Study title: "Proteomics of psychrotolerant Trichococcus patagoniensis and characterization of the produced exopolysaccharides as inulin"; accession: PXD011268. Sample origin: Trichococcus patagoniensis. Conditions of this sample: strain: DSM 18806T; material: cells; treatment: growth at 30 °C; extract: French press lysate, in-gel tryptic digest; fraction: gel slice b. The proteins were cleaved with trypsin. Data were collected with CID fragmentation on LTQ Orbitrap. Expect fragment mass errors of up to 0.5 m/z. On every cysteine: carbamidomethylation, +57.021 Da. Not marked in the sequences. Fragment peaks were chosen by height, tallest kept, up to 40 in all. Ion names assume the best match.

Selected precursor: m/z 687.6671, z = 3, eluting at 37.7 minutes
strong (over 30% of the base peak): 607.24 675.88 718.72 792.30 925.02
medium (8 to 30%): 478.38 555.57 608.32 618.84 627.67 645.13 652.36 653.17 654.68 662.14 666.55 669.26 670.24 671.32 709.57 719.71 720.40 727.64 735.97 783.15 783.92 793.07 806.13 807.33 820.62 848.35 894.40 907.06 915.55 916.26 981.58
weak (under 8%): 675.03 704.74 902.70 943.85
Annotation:
925.02	y16++
607.24	y5
792.30	b14++
718.72	b13-H2O++
671.32	b12++
807.33	y7
981.58	y17++
720.40	y6
627.67	b11++
894.40	y8
848.35	b7
618.84	b11-H2O++
608.32	y5 M+1
943.85	b17++
Top candidate: VLDNKM(ox)MFDGSSIEGFVR
Probability: 0.50
Runners-up: VLDNKMM(ox)FDGSSIEGFVR, probability 0.50
Species: Trichococcus patagoniensis; Precursor neutral mass: 2059.979 Da